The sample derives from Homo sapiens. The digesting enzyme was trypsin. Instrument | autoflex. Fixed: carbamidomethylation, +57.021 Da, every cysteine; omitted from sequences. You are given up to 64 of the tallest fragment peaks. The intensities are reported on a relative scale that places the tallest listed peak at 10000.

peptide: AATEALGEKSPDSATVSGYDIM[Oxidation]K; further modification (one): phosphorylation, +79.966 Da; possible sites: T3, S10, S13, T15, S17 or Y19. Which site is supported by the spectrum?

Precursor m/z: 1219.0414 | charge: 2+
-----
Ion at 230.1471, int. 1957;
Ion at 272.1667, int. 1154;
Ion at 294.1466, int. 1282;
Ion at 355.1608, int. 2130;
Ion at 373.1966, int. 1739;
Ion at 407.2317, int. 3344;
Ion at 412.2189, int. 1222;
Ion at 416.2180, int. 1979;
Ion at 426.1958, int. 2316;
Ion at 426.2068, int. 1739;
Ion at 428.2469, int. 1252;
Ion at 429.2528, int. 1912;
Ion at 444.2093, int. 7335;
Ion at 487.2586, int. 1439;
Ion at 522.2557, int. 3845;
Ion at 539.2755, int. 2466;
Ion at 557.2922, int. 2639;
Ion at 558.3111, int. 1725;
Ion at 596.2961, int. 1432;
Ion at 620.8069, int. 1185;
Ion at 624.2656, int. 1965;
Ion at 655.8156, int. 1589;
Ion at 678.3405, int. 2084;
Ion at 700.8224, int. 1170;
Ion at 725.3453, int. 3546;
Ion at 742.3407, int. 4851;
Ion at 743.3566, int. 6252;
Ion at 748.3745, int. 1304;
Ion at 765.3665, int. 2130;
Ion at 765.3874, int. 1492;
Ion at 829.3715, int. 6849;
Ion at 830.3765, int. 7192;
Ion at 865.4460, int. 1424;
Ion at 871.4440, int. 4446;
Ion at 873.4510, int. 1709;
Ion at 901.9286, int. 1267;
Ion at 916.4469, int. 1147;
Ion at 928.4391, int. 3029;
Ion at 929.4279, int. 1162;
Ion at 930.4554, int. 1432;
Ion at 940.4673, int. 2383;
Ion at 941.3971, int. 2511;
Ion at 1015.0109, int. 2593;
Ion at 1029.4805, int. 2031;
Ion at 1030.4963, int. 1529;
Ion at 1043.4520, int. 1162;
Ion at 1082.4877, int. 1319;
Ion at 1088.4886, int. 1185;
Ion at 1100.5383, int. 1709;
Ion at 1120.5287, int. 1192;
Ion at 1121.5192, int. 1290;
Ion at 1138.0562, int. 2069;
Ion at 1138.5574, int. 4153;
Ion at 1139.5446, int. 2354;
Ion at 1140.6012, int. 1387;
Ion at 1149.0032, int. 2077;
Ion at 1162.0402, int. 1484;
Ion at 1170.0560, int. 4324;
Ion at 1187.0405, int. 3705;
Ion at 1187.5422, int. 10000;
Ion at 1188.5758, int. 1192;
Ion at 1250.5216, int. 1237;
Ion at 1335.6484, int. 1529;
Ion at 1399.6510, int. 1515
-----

The location is S10: AATEALGEKS[Phospho]PDSATVSGYDIM[Oxidation]K. y11 at 1187.5422 and y13 at 1399.6510 will fit S10 but will not fit S13. Modification at S10 explains y9 at 1029.4805, y10 at 1100.5383 and y11 at 1187.5422; modification at T15 does not. Supporting ion data: b5 at 444.2093, b8 at 743.3566 and b9 at 871.4440. Fit: S10, not T3.

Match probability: 0.99
Peak identities: y2-CH4SO 230.1471; y2 294.1466; b4-H2O 355.1608; y3 407.2317; b5-H2O 426.1958; internal LGEK 428.2469; b5 444.2093; y4 522.2557; b6-H2O 539.2755; b6 557.2922; b7-H2O 596.2961; b14-H3PO4^2 655.8156; y6-CH4SO 678.3405; b8-H2O 725.3453; y6 742.3407; b8 743.3566; y7 829.3715; y7 13C 830.3765; b9 871.4440; y8 928.4391; b10-H3PO4 940.4673; y9 1029.4805; y20-H2O^2 1088.4886; y10 1100.5383; precursor-H3PO4^2 1170.0560; precursor-CH4SO^2 1187.0405; y11 1187.5422; b12 1250.5216; y13 1399.6510